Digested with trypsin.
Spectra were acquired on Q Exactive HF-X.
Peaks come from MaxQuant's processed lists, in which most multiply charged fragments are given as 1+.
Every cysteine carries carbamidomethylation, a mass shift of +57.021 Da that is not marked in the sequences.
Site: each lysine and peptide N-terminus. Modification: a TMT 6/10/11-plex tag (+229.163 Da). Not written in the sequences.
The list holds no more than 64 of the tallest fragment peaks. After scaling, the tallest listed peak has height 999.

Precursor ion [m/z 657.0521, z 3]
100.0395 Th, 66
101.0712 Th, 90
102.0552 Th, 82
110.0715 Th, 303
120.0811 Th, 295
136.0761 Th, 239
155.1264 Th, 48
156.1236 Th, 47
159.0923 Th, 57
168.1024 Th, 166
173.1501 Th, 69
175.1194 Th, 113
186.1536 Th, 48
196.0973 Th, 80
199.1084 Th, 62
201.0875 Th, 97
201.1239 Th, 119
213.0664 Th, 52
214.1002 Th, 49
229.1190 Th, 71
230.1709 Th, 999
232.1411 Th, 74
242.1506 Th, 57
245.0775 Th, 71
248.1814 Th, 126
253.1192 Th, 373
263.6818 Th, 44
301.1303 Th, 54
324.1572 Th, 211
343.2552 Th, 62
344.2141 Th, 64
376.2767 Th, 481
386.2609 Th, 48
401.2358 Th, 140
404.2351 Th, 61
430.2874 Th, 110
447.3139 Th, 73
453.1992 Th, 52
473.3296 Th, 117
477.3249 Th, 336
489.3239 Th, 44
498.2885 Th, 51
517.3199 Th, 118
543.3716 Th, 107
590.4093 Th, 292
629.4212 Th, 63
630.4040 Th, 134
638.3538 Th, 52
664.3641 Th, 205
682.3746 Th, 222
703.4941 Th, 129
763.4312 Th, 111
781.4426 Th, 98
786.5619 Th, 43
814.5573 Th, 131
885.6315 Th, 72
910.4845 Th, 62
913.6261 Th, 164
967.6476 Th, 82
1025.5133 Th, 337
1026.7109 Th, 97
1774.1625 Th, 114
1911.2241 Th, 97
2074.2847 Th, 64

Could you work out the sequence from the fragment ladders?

Precursor neutral mass is 1968.134 Da (m/z 657.0521, charge state 3+).

The y-ion series, read from the C-terminus, with a start of 19.018 (water plus a proton):
y1 376.2767: +357.2589 = K(+229.16)
y2 477.3249: +101.0482 = T
y3 590.4093: +113.0844 = L/I
y4 703.4941: +113.0848 = L/I
Spacing between the final y ion and MH+: 1265.65 = an open gap

b ladder from the N-terminus, baseline proton = 1.007:
b1 344.2141: +343.2068 = N with the terminal +229.16
b2 401.2358: +57.0217 = G
b3 498.2885: +97.0527 = P
b5 682.3746: +184.0861 = a gap that may be P + S (this step gives no order)
b6 781.4426: +99.0680 = V
b7 910.4845: +129.0419 = E
b8 1025.5133: +115.0288 = D

b 1025.5133 plus y 703.4941 differs from the neutral mass plus two protons by 241.14 = a gap that may be L/I + Q (this step gives no order)

These steps get as far as NGP(184.0861 Da)VED(241.14 Da)LLTK, leaving the gaps open. L is written for L/I.

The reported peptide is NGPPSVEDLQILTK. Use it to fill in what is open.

184.0861 = PS (calculated 184.085)
241.14 = LQ (calculated 241.143)
Whole peptide: calculated 1968.130 Da, measured 1968.134.

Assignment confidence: 0.99
Fragment assignments: {"y1": 376.2767, "y2": 477.3249, "y3": 590.4093, "y4": 703.4941, "b1": 344.2141, "b2": 401.2358, "b3": 498.2885, "b5": 682.3746, "b6": 781.4426, "b7": 910.4845, "b8": 1025.5133, "b5-H2O": 664.3641, "b6-H2O": 763.4312, "immonium Q": 101.0712, "immonium E": 102.0552, "cleaved tag": 230.1709}